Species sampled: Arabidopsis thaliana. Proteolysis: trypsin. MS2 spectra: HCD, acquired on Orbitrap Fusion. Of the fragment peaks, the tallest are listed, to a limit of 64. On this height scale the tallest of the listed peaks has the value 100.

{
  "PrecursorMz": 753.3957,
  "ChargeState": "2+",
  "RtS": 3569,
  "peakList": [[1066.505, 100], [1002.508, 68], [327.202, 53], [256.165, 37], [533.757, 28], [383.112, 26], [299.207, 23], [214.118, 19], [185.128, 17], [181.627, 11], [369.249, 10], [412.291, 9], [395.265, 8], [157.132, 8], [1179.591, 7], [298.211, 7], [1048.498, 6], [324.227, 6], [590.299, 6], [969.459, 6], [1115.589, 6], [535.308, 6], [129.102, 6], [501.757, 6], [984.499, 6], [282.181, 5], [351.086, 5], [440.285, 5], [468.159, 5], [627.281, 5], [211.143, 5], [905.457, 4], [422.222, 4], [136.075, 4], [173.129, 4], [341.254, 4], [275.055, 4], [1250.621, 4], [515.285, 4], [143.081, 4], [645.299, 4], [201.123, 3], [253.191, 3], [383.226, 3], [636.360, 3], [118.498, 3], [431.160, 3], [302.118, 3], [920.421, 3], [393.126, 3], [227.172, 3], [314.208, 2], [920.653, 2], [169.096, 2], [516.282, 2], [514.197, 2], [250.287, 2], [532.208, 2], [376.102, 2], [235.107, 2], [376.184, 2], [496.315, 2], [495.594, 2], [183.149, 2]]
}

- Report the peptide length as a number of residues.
  It has 15 residues.

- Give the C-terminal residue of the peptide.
  Lysine (K).

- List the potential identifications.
  1) IAAALPGM(+15.99)ETLSSTK (confident, 99%)

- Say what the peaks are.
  [(129.102, "y1-18"), (143.081, "internal AA"), (157.132, "a2"), (173.129, "internal LS-28"), (183.149, "internal LP-28"), (185.128, "b2"), (201.123, "internal LS"), (211.143, "internal LP"), (214.118, "internal AAA"), (256.165, "b3"), (282.181, "internal ALP"), (299.207, "a4"), (302.118, "internal PGM(+15.99)"), (327.202, "b4"), (412.291, "a5"), (422.222, "y4"), (431.160, "internal PGM(+15.99)E"), (440.285, "b5"), (501.757, "y10-64(2+)"), (532.208, "internal PGM(+15.99)ET"), (533.757, "y10(2+)"), (535.308, "y5"), (590.299, "y11(2+)"), (636.360, "y6"), (905.457, "y9-64"), (969.459, "y9"), (1002.508, "y10-64"), (1048.498, "y10-18"), (1066.505, "y10"), (1115.589, "y11-64"), (1179.591, "y11"), (1250.621, "y12")]

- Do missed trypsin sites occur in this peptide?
  No missed cleavages.

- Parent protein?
  Ras-related protein RABH1b (RABH1B, O80501), residues 166 to 180 (not unique: other genes encoding it, 1).